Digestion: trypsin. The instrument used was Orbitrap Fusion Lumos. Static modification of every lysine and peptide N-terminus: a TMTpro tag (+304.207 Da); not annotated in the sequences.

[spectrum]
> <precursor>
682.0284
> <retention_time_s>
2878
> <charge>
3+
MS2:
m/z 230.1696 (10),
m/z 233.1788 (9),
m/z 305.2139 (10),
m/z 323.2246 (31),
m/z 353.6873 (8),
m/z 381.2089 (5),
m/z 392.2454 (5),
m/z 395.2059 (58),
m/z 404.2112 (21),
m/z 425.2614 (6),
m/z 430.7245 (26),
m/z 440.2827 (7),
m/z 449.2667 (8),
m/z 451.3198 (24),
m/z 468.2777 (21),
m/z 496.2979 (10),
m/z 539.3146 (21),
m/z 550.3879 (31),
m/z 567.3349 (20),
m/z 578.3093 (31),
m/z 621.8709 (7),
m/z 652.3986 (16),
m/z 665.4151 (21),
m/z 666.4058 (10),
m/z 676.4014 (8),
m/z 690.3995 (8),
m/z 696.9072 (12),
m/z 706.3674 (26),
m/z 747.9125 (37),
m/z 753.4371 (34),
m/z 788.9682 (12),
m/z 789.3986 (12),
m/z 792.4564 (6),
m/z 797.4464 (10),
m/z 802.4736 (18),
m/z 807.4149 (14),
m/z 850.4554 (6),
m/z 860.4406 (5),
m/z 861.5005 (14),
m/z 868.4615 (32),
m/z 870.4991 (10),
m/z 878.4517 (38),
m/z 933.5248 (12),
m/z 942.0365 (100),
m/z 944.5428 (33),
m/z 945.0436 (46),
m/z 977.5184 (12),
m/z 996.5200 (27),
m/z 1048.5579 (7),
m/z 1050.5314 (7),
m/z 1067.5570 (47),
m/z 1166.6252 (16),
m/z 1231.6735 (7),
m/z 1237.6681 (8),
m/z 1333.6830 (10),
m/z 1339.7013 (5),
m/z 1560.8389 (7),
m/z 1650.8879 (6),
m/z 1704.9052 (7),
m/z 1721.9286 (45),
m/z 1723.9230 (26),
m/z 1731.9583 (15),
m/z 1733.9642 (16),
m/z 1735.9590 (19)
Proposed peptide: SGEQTAVAQDSVAAHLR (99%)
Modifications: only the fixed ones
Molecular formula: C79[13C]7H143N25[15N]2O30
Calculated monoisotopic mass: 2043.0670 Da
Bond coverage: 14 of 16
Neutral mass: 2043.063 Da
Fragment matches: 305.2139: tag ion, 392.2454: b1, 425.2614: y3, 449.2667: b2, 496.2979: y4, 567.3349: y5, 578.3093: b3, 666.4058: y6, 706.3674: b4, 753.4371: y7, 789.3986: b5-H2O, 807.4149: b5, 850.4554: y8-H2O, 860.4406: b6-H2O, 868.4615: y8, 878.4517: b6, 977.5184: b7, 996.5200: y9, 1048.5579: b8, 1050.5314: y10-NH3, 1067.5570: y10, 1166.6252: y11, 1237.6681: y12